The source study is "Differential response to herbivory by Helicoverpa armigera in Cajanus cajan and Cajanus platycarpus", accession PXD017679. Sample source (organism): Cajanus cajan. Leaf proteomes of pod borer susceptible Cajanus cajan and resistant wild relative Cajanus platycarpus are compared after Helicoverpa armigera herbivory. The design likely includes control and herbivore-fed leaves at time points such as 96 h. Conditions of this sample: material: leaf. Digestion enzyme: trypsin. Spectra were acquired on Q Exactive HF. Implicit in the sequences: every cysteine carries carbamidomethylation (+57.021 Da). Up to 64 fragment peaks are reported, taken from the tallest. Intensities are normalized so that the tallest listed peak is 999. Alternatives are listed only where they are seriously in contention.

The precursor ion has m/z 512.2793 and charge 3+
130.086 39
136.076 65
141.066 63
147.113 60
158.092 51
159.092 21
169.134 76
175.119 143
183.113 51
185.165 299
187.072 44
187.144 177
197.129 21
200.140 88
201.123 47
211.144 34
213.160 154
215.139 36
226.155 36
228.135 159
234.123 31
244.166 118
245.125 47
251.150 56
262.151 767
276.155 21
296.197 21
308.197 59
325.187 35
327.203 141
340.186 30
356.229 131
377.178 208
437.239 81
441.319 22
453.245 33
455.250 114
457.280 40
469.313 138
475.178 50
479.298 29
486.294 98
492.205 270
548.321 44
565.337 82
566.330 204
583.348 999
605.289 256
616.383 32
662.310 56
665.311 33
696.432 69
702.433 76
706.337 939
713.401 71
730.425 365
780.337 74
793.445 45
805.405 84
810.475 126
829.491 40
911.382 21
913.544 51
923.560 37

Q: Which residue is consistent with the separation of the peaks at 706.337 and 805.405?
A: Gap: 99.068 | Match: valine (V) | Residue mass: 99.068

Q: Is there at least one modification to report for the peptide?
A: Modifications to report: none.

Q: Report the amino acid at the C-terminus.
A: R = arginine.

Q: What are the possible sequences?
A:
  KGVAINFVTLDDSR, probability 0.99

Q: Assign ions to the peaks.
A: 158.092: y1-NH3 | 175.119: y1 | 183.113: int. VT-H2O | 187.144: int. TL-CO | 197.129: int. TL-H2O | 200.140: int. IN-CO | 201.123: int. VT | 215.139: int. TL | 226.155: b5-H2O(2+) | 228.135: int. IN | 245.125: y2-NH3 | 262.151: y2 | 356.229: b4 | 377.178: y3 | 441.319: a5 | 469.313: b5 | 475.178: y4-NH3 | 492.205: y4 | 566.330: b6-NH3 | 605.289: y5 | 702.433: a7 | 706.337: y6 | 713.401: b7-NH3 | 730.425: b7 | 805.405: y7 | 829.491: b8

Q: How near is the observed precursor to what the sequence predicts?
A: Error +0.6 ppm vs. calculated m/z 512.2790.

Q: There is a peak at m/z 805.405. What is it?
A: m/z 805.405 is assigned as y7, that is, the last 7 residues (VTLDDSR), charge 1+.

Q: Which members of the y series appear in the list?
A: y1, y2, y3, y4, y5, y6 and y7.